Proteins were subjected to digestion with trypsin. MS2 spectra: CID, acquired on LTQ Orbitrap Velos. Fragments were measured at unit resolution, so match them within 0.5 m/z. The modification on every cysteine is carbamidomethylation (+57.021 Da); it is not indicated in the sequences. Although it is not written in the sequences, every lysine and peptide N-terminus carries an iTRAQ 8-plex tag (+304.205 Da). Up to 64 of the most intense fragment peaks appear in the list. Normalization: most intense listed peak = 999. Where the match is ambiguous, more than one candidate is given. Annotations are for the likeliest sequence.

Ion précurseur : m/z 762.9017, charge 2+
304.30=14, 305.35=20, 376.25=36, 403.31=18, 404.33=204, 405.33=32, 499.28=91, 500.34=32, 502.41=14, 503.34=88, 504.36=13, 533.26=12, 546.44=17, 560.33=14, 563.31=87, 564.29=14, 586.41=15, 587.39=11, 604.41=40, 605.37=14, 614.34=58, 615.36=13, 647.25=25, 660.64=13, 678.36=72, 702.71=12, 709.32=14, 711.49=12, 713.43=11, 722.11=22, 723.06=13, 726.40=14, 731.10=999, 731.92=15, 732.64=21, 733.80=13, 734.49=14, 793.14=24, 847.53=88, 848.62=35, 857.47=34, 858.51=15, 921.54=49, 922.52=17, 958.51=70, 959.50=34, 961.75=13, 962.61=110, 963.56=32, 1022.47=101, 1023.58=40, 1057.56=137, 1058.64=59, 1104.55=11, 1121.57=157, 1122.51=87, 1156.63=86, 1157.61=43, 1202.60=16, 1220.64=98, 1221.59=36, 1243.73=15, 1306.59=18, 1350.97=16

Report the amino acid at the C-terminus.
R = arginine.

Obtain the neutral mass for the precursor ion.
1523.789 Da = 2 × (m/z − 1.00728).

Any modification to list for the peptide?
Yes (oxidation on M8).

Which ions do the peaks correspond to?
563.31 y4+
678.36 y5+ +D
921.54 y8+ +GAD
1022.47 y9+ +T
1121.57 y10+ +V
404.33 b1+ +V
503.34 b2+ +V
604.41 b3+ +T
732.64 b5+ +GA
847.53 b6+ +D
962.61 b7+ +D
1220.64 b9-NH3+
376.25 a1+
405.33 b1+ isotope
504.36 b2+ isotope
564.29 y4+ isotope
605.37 b3+ isotope
848.62 b6+ isotope
922.52 y8+ isotope
963.56 b7+ isotope
1023.58 y9+ isotope
1122.51 y10+ isotope
1221.59 b9-NH3+ isotope

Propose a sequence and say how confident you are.
1. VVTGADDM[+15.9949]QIR (99%)

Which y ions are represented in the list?
y4, y5, y8, y9 and y10.

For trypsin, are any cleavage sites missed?
No site was missed.